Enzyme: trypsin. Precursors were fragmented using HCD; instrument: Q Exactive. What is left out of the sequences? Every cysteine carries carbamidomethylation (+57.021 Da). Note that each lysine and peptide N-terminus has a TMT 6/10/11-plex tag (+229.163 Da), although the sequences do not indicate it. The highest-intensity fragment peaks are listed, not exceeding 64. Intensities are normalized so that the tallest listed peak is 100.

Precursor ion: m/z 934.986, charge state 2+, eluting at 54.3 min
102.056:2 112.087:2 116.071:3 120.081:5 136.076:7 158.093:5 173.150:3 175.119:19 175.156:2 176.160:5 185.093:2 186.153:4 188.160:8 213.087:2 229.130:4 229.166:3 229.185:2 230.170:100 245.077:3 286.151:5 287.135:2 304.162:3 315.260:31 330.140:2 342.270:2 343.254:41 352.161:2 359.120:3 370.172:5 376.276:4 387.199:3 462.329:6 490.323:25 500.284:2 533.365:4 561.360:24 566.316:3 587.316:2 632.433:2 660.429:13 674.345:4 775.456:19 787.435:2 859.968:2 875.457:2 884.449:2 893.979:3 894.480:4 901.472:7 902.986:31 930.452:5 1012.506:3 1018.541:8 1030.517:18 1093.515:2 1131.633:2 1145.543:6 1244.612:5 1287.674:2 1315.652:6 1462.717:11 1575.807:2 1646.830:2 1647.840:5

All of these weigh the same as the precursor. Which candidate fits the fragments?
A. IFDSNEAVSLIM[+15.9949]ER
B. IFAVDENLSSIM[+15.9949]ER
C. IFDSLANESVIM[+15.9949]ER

Option B: IFAVDENLSSIM[+15.9949]ER.

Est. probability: 99%
Peak identities: 102.056 imm(E); 112.087 imm(R-NH3); 120.081 imm(F); 158.093 y1-NH3; 175.119 y1; 230.170 tag ion; 245.077 internal-DE; 286.151 y2-H2O; 287.135 y2-NH3; 304.162 y2; 315.260 a1; 343.254 b1; 359.120 internal-DEN; 387.199 y3-CH4SO; 462.329 a2; 490.323 b2; 500.284 y4-CH4SO; 533.365 a3; 561.360 b3; 587.316 y5-CH4SO; 632.433 a4; 660.429 b4; 674.345 y6-CH4SO; 775.456 b5; 787.435 y7-CH4SO; 901.472 y8-CH4SO; 902.986 precursor-CH4SO++; 1018.541 b7; 1030.517 y9-CH4SO; 1131.633 b8; 1145.543 y10-CH4SO; 1244.612 y11-CH4SO; 1287.674 b10-H2O; 1315.652 y12-CH4SO; 1462.717 y13-CH4SO